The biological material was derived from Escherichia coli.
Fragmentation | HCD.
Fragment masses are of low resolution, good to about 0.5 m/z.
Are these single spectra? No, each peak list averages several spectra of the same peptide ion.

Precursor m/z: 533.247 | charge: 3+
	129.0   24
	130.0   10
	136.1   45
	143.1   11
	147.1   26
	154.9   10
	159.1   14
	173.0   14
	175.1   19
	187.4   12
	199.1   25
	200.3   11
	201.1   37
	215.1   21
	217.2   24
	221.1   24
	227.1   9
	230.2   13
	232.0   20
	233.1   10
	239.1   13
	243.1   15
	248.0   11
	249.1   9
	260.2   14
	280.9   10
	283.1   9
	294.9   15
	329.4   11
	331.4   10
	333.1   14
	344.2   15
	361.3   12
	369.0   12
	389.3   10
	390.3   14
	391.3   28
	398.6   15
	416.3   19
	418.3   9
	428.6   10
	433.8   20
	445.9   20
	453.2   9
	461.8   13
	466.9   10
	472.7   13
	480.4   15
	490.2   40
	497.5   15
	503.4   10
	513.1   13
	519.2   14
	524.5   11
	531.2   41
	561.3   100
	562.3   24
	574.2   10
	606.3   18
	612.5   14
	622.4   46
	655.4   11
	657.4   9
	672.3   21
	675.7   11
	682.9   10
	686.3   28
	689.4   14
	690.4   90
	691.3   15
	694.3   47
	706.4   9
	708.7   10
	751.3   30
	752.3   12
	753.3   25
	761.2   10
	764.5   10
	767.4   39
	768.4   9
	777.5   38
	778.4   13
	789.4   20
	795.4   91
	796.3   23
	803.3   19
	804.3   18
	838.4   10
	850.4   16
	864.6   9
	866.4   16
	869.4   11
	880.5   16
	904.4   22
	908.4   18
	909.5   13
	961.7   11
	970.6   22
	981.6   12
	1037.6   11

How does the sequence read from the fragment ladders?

Neutral precursor mass: 1596.719 Da, from m/z 533.247 at charge 3+.

y series, C-terminal residue first, counted from water plus a proton (19.018):
y1 175.1: +156.1 = R
y? 361.3: +186.2 = a gap that could be W, or A + D, or E + G, or S + V
y? 490.2: +128.9 = E
y? 561.3: +71.1 = A
y? 690.4: +129.1 = E
y? 904.4: +214.0 = a gap that could be D + V, or L/I + T
What is left from the last y ion to MH+: 693.3 = a gap that this step does not resolve

b ladder as read from the N-terminus, with a proton (1.007) as the base:
b? 416.3: +415.3 = a gap that this step does not resolve
b? 531.2: +114.9 = D
b? 694.3: +163.1 = Y
b? 795.4: +101.1 = T
b? 908.4: +113.0 = L/I

What the steps support is <415.3>DYTLEAE<186.2>R; they leave the rest open. Leu and Ile weigh the same, so both are written L.

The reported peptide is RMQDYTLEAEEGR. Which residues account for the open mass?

415.3 Da is RMQ, whose residues add up to 415.200.
186.2 Da is EG, whose residues add up to 186.064.
Calculated mass 1596.720 Da; observed 1596.719 Da.

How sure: 99%
What each peak is:
Y immonium: 136.1
y1: 175.1
y2-NH3: 215.1
a2: 260.2
y3: 361.3
b3: 416.3
y4: 490.2
b8++: 519.2
b4: 531.2
y5: 561.3
y5 isotope: 562.3
y6: 690.4
y6 isotope: 691.3
b5: 694.3
b6: 795.4
b6 isotope: 796.3
y8: 904.4
b7: 908.4
b7 isotope: 909.5